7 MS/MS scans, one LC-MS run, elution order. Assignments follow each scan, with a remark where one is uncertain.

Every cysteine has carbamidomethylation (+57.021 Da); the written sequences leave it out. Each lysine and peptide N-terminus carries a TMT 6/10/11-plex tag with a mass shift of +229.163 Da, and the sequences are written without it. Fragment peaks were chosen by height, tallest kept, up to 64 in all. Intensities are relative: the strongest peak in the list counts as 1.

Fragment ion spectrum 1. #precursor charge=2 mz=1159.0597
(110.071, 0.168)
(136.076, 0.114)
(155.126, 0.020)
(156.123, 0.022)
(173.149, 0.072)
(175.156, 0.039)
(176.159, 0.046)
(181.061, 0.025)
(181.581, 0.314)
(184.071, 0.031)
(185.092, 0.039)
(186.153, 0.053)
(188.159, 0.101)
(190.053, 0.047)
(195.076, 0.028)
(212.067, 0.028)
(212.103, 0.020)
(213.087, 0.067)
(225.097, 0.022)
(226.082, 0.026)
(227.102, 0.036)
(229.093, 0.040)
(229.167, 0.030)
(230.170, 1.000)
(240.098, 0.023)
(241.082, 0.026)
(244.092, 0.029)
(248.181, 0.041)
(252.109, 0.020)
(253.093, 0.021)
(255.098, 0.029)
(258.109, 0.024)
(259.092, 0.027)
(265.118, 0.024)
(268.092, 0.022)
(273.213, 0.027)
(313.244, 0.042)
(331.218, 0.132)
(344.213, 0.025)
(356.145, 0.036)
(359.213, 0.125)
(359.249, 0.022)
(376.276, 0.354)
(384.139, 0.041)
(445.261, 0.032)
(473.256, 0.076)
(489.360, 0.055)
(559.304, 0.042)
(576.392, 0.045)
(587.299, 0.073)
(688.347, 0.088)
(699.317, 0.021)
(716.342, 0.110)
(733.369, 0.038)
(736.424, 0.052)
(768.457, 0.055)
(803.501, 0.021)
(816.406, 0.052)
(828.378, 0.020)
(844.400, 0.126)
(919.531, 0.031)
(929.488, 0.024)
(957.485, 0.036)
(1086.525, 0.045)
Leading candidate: ENNEQIETNS[Phospho]ICSIK (low); alternatively ENNEQIET[Phospho]NSICSIK (low)
Too few site-determining ions to place the modification firmly.
Peaks accounted for under the best match: {"y1": 376.276, "y2": 489.360, "y3": 576.392, "y4": 736.424, "b1": 359.213, "b2": 473.256, "b3": 587.299, "b4": 716.342, "b5": 844.400, "b6": 957.485, "b7": 1086.525, "y1-17": 359.249, "b4-17": 699.317, "a1": 331.218, "a2": 445.261, "a3": 559.304, "a4": 688.347, "a5": 816.406, "a6": 929.488, "intact tag": 230.170}

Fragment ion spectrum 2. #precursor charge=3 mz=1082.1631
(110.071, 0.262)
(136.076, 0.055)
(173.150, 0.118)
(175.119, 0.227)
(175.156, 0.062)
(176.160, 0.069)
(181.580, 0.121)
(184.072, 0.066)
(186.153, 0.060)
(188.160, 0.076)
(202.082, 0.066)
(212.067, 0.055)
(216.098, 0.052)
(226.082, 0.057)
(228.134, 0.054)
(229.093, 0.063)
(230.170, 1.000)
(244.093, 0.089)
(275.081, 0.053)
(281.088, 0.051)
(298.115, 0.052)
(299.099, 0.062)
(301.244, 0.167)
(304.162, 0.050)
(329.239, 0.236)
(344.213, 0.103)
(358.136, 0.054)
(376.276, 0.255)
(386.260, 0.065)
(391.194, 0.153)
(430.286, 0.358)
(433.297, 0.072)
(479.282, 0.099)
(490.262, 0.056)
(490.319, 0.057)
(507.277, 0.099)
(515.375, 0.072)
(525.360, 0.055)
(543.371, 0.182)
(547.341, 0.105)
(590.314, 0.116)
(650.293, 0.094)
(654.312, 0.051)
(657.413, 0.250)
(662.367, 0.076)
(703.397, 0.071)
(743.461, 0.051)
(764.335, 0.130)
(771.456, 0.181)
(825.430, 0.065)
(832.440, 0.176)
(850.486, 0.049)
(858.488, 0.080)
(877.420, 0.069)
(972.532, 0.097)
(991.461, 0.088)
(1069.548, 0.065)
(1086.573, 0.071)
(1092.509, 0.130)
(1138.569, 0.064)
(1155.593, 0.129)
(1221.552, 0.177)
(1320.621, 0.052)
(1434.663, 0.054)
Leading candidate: VTINNSNNS[Phospho]ISNNENVETNLNCVSER (medium); alternatively VTINNSNNSIS[Phospho]NNENVETNLNCVSER (very low)
Too few site-determining ions to place the modification firmly.
Peaks accounted for under the best match: {"y1": 175.119, "y2": 304.162, "y3": 391.194, "y4": 490.262, "y5": 650.293, "y6": 764.335, "y7": 877.420, "y8": 991.461, "y9": 1092.509, "y10": 1221.552, "y11": 1320.621, "y12": 1434.663, "b1": 329.239, "b2": 430.286, "b3": 543.371, "b4": 657.413, "b5": 771.456, "b6": 858.488, "b7": 972.532, "b8": 1086.573, "b3-18": 525.360, "b8-17": 1069.548, "b9-98": 1155.593, "a1": 301.244, "a3": 515.375, "a5": 743.461, "int. NS-18": 184.072, "int. NS": 202.082, "int. TN": 216.098, "int. NE-18": 226.082, "int. IN": 228.134, "int. NN": 229.093, "int. NE": 244.093, "int. NC": 275.081, "int. S[Phospho]I": 281.088, "int. NNE": 358.136, "intact tag": 230.170}

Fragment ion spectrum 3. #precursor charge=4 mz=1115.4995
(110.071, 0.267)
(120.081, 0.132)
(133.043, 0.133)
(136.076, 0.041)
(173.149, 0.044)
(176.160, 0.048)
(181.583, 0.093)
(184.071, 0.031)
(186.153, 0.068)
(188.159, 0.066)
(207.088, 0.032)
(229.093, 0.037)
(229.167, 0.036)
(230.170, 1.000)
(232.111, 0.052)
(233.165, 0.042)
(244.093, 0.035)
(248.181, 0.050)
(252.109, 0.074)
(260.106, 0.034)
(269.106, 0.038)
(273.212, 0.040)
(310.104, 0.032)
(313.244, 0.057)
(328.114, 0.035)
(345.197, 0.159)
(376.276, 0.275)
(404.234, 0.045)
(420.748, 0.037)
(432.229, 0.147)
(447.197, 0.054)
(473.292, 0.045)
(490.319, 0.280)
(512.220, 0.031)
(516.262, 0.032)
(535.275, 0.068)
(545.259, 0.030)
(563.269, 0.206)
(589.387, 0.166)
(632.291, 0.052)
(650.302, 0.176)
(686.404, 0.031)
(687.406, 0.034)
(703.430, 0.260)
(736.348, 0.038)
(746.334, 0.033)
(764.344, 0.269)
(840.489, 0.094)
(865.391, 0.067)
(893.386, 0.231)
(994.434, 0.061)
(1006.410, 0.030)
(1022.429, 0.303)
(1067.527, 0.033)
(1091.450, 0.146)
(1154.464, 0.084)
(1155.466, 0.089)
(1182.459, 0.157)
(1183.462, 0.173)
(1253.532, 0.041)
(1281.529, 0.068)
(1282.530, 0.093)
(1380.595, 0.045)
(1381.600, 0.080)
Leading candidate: DSMSNEECVVFINNS[Phospho]DDEKYEDTNNMHNVNK (low); alternatively DSMSNEECVVFINNSDDEKYEDT[Phospho]NNMHNVNK (very low); alternatively DSMSNEECVVFINNSDDEKY[Phospho]EDTNNMHNVNK (very low)
Too few site-determining ions to place the modification firmly.
Peaks accounted for under the best match: {"y1": 376.276, "y2": 490.319, "y3": 589.387, "y4": 703.430, "y5": 840.489, "y5^2+": 420.748, "b1": 345.197, "b2": 432.229, "b3": 563.269, "b4": 650.302, "b5": 764.344, "b6": 893.386, "b7": 1022.429, "b8": 1182.459, "b9": 1281.529, "b10": 1380.595, "y2-17": 473.292, "y4-17": 686.404, "b3-18": 545.259, "b4-18": 632.291, "b5-18": 746.334, "a2": 404.234, "a3": 535.275, "a5": 736.348, "a6": 865.391, "a7": 994.434, "a8": 1154.464, "a9": 1253.532, "int. NN": 229.093, "int. CV-28": 232.111, "int. NE": 244.093, "int. HN": 252.109, "int. CV": 260.106, "int. MH": 269.106, "immonium H": 110.071, "immonium F": 120.081, "immonium C(cam)": 133.043, "immonium Y": 136.076, "intact tag": 230.170, "a8 iso1": 1155.466, "b8 iso1": 1183.462, "b9 iso1": 1282.530}

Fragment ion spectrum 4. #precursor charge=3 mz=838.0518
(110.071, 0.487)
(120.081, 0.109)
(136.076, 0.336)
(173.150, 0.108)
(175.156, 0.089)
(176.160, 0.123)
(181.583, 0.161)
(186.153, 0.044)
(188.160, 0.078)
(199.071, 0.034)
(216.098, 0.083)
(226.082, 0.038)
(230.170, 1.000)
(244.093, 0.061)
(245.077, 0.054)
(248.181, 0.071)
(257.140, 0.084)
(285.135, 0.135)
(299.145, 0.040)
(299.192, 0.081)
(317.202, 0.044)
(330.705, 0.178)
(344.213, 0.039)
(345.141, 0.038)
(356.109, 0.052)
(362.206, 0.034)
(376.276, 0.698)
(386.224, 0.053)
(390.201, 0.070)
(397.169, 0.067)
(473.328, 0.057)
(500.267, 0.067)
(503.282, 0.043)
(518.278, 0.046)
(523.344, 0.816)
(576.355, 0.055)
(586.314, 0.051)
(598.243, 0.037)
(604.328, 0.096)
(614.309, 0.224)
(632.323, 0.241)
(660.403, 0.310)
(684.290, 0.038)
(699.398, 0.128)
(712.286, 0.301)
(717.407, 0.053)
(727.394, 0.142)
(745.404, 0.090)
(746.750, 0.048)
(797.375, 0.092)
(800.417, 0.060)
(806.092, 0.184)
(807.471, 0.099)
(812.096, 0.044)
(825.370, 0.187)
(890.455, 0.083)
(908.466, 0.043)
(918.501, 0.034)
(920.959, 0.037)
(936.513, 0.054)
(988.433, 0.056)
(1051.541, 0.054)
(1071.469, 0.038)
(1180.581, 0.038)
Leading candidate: SS[Phospho]NNIYTNEEDEFHFK (low); alternatively S[Phospho]SNNIYTNEEDEFHFK (low)
Too few site-determining ions to place the modification firmly.
Peaks accounted for under the best match: {"y1": 376.276, "y2": 523.344, "y3": 660.403, "y3^2+": 330.705, "y4": 807.471, "y5": 936.513, "y6": 1051.541, "y7": 1180.581, "b1": 317.202, "b3": 598.243, "b4": 712.286, "b5": 825.370, "b6": 988.433, "y5-18": 918.501, "b2-98": 386.224, "b3-98": 500.267, "b4-98": 614.309, "b5-98": 727.394, "b6-98": 890.455, "b7-18": 1071.469, "a4": 684.290, "a5": 797.375, "int. TN": 216.098, "int. NE-18": 226.082, "int. NE": 244.093, "int. ED": 245.077, "int. FH-28": 257.140, "int. FH": 285.135, "int. TNE": 345.141, "immonium H": 110.071, "immonium F": 120.081, "immonium Y": 136.076, "intact tag": 230.170}

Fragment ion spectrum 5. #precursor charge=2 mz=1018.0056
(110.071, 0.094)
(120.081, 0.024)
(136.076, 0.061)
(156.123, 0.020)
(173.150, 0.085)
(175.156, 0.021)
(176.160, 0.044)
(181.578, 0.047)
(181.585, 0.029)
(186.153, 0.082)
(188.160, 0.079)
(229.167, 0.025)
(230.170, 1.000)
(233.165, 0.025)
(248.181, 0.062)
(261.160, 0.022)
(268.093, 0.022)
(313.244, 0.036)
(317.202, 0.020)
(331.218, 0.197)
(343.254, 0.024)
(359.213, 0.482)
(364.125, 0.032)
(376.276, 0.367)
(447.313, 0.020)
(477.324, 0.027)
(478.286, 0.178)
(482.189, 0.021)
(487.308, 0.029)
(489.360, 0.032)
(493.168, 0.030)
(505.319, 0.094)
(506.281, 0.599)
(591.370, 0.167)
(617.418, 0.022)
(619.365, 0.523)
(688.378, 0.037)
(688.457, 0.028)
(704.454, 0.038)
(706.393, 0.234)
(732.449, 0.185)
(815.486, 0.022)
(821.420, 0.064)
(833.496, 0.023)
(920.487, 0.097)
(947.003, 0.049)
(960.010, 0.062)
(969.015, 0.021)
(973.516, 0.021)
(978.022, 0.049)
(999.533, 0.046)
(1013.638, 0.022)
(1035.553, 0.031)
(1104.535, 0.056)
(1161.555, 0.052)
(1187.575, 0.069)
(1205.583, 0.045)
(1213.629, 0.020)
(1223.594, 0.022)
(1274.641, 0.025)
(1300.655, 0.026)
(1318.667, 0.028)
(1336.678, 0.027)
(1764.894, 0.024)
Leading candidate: EFIITS[Phospho]DVDSNEK (high)
Calculated monoisotopic mass: 2033.9964 Da
Precursor mass error: +0.1 ppm
Peaks accounted for: {"y1": 376.276, "y2": 505.319, "y4": 706.393, "y5": 821.420, "y6": 920.487, "b1": 359.213, "b2": 506.281, "b3": 619.365, "b4": 732.449, "b5": 833.496, "y2-18": 487.308, "y4-18": 688.378, "y8-98": 1104.535, "y9-98": 1205.583, "b5-18": 815.486, "b10-98": 1318.667, "a1": 331.218, "a2": 478.286, "a3": 591.370, "a4": 704.454, "precursor-98^2+": 969.015, "int. FI-28": 233.165, "int. FI": 261.160, "immonium F": 120.081, "intact tag": 230.170}

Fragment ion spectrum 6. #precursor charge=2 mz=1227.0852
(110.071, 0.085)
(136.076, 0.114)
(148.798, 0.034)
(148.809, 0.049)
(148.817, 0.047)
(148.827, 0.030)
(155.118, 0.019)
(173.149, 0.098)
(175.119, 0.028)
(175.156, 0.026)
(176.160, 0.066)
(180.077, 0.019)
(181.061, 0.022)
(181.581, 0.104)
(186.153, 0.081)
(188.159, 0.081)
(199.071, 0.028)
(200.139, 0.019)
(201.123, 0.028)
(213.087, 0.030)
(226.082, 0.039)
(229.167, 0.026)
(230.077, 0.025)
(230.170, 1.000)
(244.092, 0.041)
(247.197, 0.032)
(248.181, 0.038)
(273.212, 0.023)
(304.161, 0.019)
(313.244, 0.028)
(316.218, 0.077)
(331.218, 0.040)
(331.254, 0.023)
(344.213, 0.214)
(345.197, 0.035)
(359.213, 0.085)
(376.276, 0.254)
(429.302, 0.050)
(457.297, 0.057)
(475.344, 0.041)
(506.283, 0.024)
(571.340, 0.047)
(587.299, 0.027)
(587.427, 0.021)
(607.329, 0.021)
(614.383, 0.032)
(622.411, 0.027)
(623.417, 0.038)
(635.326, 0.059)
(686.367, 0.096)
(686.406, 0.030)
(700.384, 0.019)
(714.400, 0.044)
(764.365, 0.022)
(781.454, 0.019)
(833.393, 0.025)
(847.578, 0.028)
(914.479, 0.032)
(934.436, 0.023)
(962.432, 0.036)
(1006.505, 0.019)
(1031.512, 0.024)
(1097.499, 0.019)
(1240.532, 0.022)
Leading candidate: NLNDLDDQS[Phospho]YTNEFVK (very low); alternatively NLNDLDDQSYT[Phospho]NEFVK (very low); alternatively NLNDLDDQSY[Phospho]TNEFVK (very low)
Too few site-determining ions to place the modification firmly.
Peaks accounted for under the best match: {"y1": 376.276, "y2": 475.344, "y3": 622.411, "b1": 344.213, "b2": 457.297, "b3": 571.340, "b4": 686.367, "b6": 914.479, "a1": 316.218, "a2": 429.302, "immonium Y": 136.076, "intact tag": 230.170}

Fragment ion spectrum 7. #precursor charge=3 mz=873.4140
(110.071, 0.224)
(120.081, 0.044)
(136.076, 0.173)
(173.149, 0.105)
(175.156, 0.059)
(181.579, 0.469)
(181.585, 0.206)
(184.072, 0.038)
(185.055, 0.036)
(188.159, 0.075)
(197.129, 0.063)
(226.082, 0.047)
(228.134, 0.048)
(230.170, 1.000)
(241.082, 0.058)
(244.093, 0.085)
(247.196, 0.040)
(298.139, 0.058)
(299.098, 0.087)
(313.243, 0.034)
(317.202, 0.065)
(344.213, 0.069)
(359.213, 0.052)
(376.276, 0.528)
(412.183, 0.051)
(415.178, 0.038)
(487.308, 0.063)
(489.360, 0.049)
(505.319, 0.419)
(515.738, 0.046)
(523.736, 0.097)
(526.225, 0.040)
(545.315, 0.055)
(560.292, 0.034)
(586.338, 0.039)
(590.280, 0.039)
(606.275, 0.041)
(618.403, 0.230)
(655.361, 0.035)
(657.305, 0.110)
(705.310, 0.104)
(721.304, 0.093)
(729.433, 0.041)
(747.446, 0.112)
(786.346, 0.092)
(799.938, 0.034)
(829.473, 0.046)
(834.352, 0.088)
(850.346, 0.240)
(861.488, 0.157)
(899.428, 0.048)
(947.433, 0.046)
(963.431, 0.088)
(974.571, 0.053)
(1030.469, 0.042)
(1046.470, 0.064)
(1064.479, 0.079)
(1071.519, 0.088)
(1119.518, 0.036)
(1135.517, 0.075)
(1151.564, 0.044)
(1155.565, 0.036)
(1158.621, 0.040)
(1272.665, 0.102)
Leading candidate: NM[Oxidation]DDELTAINS[Phospho]DLNELEK (high)
Calculated monoisotopic mass: 2617.2236 Da
Precursor mass error: -1.3 ppm
Peaks accounted for: {"y1": 376.276, "y2": 505.319, "y3": 618.403, "y4": 747.446, "y5": 861.488, "y6": 974.571, "b1": 344.213, "b3": 606.275, "b4": 721.304, "b5": 850.346, "b6": 963.431, "b7": 1064.479, "b8": 1135.517, "y2-18": 487.308, "y4-18": 729.433, "y8-98": 1158.621, "y9-98": 1272.665, "b4-64": 657.305, "b5-64": 786.346, "b6-64": 899.428, "b7-18": 1046.470, "b8-64": 1071.519, "intact tag": 230.170}

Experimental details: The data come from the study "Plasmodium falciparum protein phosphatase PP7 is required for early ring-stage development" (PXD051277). Species of origin: Plasmodium falciparum 3D7. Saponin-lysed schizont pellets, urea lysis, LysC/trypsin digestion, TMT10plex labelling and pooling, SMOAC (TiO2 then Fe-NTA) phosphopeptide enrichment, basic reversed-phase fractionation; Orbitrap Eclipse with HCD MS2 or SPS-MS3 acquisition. The sample: strain: 3D7 DiCre PP7-HA:loxP; material: schizonts (saponin-lysed parasite pellet); medium: RPMI 1640 with Albumax II in human erythrocytes; extract: SMOAC phosphopeptide enrichment, basic reversed-phase fractionation; tmt channels: vehicle (DMSO) vs rapamycin-induced PP7 disruption, 5 each; fraction: fraction 4. enzyme=trypsin. How were the spectra acquired? On Orbitrap Eclipse, using HCD.